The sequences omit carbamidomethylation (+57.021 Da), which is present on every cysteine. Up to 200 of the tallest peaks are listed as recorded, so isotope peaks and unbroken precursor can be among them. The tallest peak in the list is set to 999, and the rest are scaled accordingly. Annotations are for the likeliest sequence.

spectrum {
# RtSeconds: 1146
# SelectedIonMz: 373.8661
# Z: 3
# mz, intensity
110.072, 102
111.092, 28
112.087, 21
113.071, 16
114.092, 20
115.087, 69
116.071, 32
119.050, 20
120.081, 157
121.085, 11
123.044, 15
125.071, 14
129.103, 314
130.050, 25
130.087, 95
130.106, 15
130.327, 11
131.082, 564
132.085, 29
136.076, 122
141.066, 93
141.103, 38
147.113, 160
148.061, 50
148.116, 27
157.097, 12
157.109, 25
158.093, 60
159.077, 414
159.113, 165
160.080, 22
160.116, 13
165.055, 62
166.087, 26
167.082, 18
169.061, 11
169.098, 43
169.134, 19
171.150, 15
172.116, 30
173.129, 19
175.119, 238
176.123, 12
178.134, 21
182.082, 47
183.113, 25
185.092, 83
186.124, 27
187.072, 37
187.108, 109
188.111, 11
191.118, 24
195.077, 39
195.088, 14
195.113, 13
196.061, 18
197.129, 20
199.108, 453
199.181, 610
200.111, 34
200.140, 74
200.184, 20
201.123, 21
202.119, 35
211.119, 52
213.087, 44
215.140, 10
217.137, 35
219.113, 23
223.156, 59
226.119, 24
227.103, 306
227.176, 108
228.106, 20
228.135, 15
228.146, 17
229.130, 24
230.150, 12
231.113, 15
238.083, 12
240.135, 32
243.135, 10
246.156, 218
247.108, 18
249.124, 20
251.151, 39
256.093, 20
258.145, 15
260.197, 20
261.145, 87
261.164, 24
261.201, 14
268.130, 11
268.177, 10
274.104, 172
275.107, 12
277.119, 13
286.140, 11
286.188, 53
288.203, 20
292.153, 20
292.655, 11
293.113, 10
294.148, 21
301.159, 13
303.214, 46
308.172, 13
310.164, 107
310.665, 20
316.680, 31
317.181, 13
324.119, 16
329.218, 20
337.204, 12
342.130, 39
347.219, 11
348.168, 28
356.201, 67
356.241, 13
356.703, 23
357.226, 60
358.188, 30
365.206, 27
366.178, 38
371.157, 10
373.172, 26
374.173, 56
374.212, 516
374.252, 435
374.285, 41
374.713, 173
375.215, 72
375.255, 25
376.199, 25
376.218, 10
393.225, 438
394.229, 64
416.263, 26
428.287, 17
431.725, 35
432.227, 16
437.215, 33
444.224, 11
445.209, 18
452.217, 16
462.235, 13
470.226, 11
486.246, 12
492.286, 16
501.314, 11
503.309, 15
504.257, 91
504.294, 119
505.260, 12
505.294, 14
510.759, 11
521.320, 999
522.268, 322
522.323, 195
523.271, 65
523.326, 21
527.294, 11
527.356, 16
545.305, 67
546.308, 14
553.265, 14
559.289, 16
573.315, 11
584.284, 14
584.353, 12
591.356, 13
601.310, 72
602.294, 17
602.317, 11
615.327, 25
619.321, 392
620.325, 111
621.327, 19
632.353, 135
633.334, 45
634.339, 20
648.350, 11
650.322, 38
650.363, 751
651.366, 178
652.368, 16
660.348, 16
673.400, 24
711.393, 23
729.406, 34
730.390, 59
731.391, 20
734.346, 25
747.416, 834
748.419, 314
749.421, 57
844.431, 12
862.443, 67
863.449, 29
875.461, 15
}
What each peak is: 112.087 imm. R-NH3, 120.081 imm. F, 121.085 imm. F 13C, 129.103 y1-H2O, 130.087 y1-NH3, 130.106 y1-H2O 13C, 147.113 y1, 148.116 y1 13C, 159.113 a2, 160.116 a2 13C, 169.098 b2-H2O, 187.108 b2, 188.111 b2 13C, 230.150 a3, 240.135 b3-H2O, 256.093 SAD-H2O internal, 258.145 b3, 261.164 y4^2, 274.104 SAD internal, 275.107 SAD internal 13C, 286.188 y2-NH3, 303.214 y2, 316.680 y5-H2O^2, 317.181 y5-H2O^2 13C, 324.119 DPE-H2O internal, 342.130 DPE internal, 356.241 y3-H2O, 357.226 y3-NH3, 365.206 y6-H2O^2, 371.157 SADP internal, 374.173 PEF internal, 375.215 FAR internal, 376.218 FAR internal 13C, 431.725 y7^2, 432.227 y7^2 13C, 445.209 PEFA internal, 452.217 b5-H2O, 470.226 b5, 503.309 y4-H2O, 504.257 EFAR internal, 504.294 y4-NH3, 505.260 EFAR internal 13C, 505.294 y4-NH3 13C, 510.759 y9^2, 521.320 y4, 522.323 y4 13C, 523.326 y4 13C2, 601.310 PEFAR internal, 602.317 PEFAR internal 13C, 632.353 y5-H2O, 633.334 y5-NH3, 634.339 y5-NH3 13C, 650.363 y5, 651.366 y5 13C, 652.368 y5 13C2, 729.406 y6-H2O, 730.390 y6-NH3, 731.391 y6-NH3 13C, 747.416 y6, 748.419 y6 13C, 749.421 y6 13C2, 844.431 y7-H2O, 862.443 y7, 863.449 y7 13C
ID: VSADPEFARK
Conf.: high
Modified residues: none
Monoisotopic mass: 1118.5720 Da
Mass error: +4.0 ppm
Share of listed intensity explained: 41%
Cleavages seen: 8 of 9
Protein match: Carbonyl reductase [NADPH] 2 (Cbr2, P08074)
Measured neutral mass: 1118.576 Da

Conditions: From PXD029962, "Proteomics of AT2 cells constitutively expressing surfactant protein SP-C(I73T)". The sample was sourced from Mus musculus. For digestion, trypsin was used. MS/MS on Q Exactive HF, fragmentation by HCD.